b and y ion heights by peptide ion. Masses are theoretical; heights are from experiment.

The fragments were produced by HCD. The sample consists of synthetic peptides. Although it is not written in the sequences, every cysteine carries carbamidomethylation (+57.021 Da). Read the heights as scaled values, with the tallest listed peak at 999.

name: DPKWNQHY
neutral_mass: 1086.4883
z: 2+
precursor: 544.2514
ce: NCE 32
m/z;intensidad;asignación
182.081;170;y1
213.087;50;b2
319.140;240;y2
341.182;50;b3
438.212;180;y6++
447.199;20;y3
486.738;999;y7++
561.242;110;y4
641.304;20;b5
747.321;519;y5
875.416;180;y6
$$$$

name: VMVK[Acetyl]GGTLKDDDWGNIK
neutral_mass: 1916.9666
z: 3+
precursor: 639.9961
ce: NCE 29
m/z;intensidad;asignación
147.113;110;y1
231.116;460;b2
260.197;50;y2
330.185;20;b3
374.240;20;y3
431.261;50;y4
500.290;20;b4
545.762;20;y9++
602.304;50;y10++
617.341;250;y5
681.338;50;y12++
709.849;480;y13++
732.367;60;y6
794.902;669;y14++
844.436;999;y15++
847.394;60;y7
909.956;330;y16++
962.421;140;y8
1090.516;80;y9
1203.600;40;y10
1418.691;60;y13
$$$$

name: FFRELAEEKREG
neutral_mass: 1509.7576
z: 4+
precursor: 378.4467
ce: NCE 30
m/z;intensidad;asignación
245.143;60;y4++
309.664;150;y5++
361.183;180;y3
374.185;30;y6++
406.214;150;y10+++
409.704;110;y7++
436.235;40;b10+++
455.237;999;y11+++
466.246;30;y8++
489.278;270;y4
530.767;30;y9++
580.288;30;b4
618.321;310;y5
693.372;20;b5
747.363;230;y6
764.409;20;b6
818.400;60;y7
$$$$

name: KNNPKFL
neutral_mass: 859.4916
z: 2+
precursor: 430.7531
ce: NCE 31
m/z;intensidad;asignación
132.102;448;y1
243.145;143;b2
279.170;999;y2
291.672;122;b5++
357.188;612;b3
365.206;265;b6++
407.265;184;y3
454.241;224;b4
504.318;551;y4
582.336;775;b5
618.361;122;y5
729.404;143;b6
732.404;204;y6
$$$$

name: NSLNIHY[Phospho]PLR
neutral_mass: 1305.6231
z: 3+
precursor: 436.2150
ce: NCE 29
m/z;intensidad;asignación
175.119;320;y1
202.082;110;b2
315.166;70;b3
383.176;829;y5++
385.256;539;y3
439.718;529;y6++
496.739;999;y7++
553.281;450;y8++
596.797;310;y9++
628.285;599;y4
765.344;689;y5
878.428;150;y6
992.471;40;y7
$$$$

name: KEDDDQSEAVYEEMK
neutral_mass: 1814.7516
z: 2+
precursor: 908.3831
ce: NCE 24
m/z;intensidad;asignación
147.113;290;y1
258.145;110;b2
278.153;889;y2
373.172;390;b3
407.196;300;y3
488.199;689;b4
536.238;390;y4
603.226;899;b5
640.768;120;b11++
699.302;999;y5
705.289;80;b12++
731.284;260;b6
769.810;110;b13++
798.370;140;y6
818.316;130;b7
869.407;420;y7
947.359;480;b8
998.450;110;y8
1018.396;290;b9
1085.482;490;y9
1117.464;729;b10
1213.541;629;y10
1280.528;260;b11
1328.568;490;y11
1409.570;290;b12
1538.613;270;b13
1558.621;100;y13
$$$$

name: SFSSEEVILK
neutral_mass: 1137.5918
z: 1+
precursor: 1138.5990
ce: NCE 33
m/z;intensidad;asignación
147.113;170;y1
235.108;150;b2
260.197;240;y2
322.140;120;b3
373.281;400;y3
409.172;80;b4
472.349;390;y4
538.214;230;b5
601.392;200;y5
667.257;999;b6
730.435;40;y6
766.325;869;b7
817.467;70;y7
879.409;290;b8
904.499;90;y8
992.494;60;b9
$$$$

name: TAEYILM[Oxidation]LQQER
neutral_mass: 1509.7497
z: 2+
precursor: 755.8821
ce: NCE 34
m/z;intensidad;asignación
173.092;892;b2
175.119;309;y1
302.135;999;b3
304.162;143;y2
410.703;12;y6++
432.220;285;y3
465.198;309;b4
467.245;48;y7++
523.787;12;y8++
560.279;440;y4
578.282;83;b5
673.363;535;y5
691.366;36;b6
820.398;440;y6
838.401;24;b7
933.482;690;y7
1046.566;274;y8
1209.630;131;y9
1338.672;48;y10
$$$$

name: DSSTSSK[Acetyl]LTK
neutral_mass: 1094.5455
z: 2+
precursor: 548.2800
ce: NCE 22
m/z;intensidad;asignación
147.113;170;y1
203.066;340;b2
248.160;300;y2
290.098;70;b3
361.245;120;y3
391.146;130;b4
403.735;80;y7++
447.251;450;y8++
478.178;60;b5
490.767;70;y9++
531.350;150;y4
565.210;10;b6
618.382;400;y5
705.414;999;y6
735.316;40;b7
806.462;529;y7
848.400;110;b8
893.494;569;y8
949.447;70;b9
$$$$

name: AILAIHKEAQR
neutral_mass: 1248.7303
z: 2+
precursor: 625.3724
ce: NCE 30
m/z;intensidad;asignación
175.119;160;y1
185.128;290;b2
298.213;669;b3
369.250;769;b4
374.215;140;y3
384.709;350;y6++
441.251;280;y7++
476.770;340;y8++
482.334;70;b5
503.257;230;y4
533.312;849;y9++
589.854;110;y10++
619.393;90;b6
631.352;420;y5
747.488;80;b7
768.411;999;y6
881.495;460;y7
952.532;390;y8
1065.616;280;y9
$$$$

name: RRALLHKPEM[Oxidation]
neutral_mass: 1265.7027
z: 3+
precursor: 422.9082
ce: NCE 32
m/z;intensidad;asignación
166.053;320;y1
192.627;20;b3++
295.096;30;y2
329.155;40;y5++
374.240;400;b6++
392.149;170;y3
438.288;999;b7++
520.244;50;y4
551.336;240;b9++
610.415;70;b5
657.302;30;y5
747.474;60;b6
$$$$

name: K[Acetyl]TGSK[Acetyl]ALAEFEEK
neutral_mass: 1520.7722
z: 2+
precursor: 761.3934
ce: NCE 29
m/z;intensidad;asignación
147.113;140;y1
272.160;450;b2
276.155;140;y2
329.182;160;b3
405.198;60;y3
416.214;160;b4
552.266;280;y4
586.320;70;b5
681.309;280;y5
752.346;879;y6
865.430;360;y7
936.467;819;y8
1106.573;290;y9
1193.605;220;y10
1250.626;999;y11
1351.674;320;y12
$$$$